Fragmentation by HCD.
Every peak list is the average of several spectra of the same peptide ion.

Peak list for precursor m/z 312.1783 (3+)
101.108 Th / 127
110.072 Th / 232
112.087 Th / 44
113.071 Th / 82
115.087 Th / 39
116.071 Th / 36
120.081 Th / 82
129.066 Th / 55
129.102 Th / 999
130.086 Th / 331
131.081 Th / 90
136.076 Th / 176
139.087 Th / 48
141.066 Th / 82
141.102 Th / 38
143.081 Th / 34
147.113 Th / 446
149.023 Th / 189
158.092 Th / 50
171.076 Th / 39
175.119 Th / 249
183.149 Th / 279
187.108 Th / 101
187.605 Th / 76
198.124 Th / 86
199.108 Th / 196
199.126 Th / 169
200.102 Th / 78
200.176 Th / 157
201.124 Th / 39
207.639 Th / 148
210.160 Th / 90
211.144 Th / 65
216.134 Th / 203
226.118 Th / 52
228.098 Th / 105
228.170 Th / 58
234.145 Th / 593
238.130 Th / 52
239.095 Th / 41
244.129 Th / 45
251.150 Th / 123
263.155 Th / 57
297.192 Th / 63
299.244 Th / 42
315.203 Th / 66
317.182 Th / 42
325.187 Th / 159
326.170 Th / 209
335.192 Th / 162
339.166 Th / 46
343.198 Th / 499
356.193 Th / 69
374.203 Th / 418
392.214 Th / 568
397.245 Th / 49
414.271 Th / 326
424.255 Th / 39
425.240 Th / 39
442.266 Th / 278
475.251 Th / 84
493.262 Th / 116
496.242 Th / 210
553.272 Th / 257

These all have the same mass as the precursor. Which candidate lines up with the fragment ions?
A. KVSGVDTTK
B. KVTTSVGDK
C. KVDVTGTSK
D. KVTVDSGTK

KVDVTGTSK, candidate C.

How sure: confident, 99%
Marked peaks:
a1	101.108
y1-H2O	129.102
y1-NH3	130.086
y1	147.113
y4-H2O²⁺	187.605
a2	200.176
int(VT)	201.124
b2-H2O	210.160
b2-NH3	211.144
y2-H2O	216.134
b2	228.170
y2	234.145
y5-H2O²⁺	238.130
b5-H2O²⁺	263.155
a3	315.203
y3-H2O	317.182
b3-H2O	325.187
b3-NH3	326.170
y3	335.192
b3	343.198
y4-H2O	374.203
y4	392.214
a4	414.271
b4-H2O	424.255
b4-NH3	425.240
b4	442.266
y5-H2O	475.251
y5	493.262